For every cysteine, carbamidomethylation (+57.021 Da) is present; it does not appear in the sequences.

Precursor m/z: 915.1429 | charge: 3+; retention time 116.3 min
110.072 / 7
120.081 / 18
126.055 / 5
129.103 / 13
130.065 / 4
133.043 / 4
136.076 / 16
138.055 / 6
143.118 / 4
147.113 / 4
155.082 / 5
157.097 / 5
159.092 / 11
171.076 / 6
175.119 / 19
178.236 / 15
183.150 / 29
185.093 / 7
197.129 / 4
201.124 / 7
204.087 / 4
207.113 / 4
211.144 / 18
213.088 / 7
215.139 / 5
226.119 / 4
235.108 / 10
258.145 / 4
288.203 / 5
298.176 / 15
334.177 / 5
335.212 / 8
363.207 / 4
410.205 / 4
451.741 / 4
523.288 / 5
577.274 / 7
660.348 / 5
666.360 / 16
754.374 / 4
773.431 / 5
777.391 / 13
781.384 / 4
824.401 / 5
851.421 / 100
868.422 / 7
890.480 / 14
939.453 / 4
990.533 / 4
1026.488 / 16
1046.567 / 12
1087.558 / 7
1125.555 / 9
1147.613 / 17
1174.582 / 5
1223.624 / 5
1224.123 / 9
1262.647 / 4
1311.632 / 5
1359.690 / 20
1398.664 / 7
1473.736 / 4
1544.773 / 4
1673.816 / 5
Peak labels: imm(H) 110.072; imm(W) 159.092; y(1) 175.119; a(2) 183.150; b(2) 211.144; internal TGV 258.145; b(3) 298.176; internal PPTN 410.205; internal PPTNL 523.288; y(4) 577.274; internal PPTNLH 660.348; y(6) 777.391; y(7) 890.480; y(9) 1046.567; y(10) 1147.613; y(22)²⁺ 1223.624; y(22)²⁺+i 1224.123; y(11) 1262.647; y(12) 1359.690; y(13) 1473.736; y(14) 1544.773; y(15) 1673.816
Peptide call: PLSPPTNLHLEANPDTGVLTVSWER, 0.99
PTMs: none
Chemical formula: C122H191N33O39
Calculated monoisotopic mass: 2742.3977 Da
Cleavages seen: 13 of 24
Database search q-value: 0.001
Protein: Fibronectin (FN1, P02751)
Protein positions: 1173-1197
Species: Homo sapiens
Observed mass: 2742.407 Da
Peptide ends: one end was not made by the enzyme
Residues the ladder does not order: P1-L2, P4-L10, G17-V18, T20-V21, S22-E24

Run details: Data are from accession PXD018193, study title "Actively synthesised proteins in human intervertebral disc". The biological source of the sample is Homo sapiens. Experimental condition: material: nucleus pulposus; treatment: ex vivo explant culture with heavy arginine and lysine in hypoxia (1% oxygen); time: 7 days; medium: arginine- and lysine-free alpha-MEM with 10% dialysed FBS, Arg6 and Lys4. The proteins were cleaved with trypsin. Mass spectrometer Orbitrap Fusion Lumos, fragmentation HCD.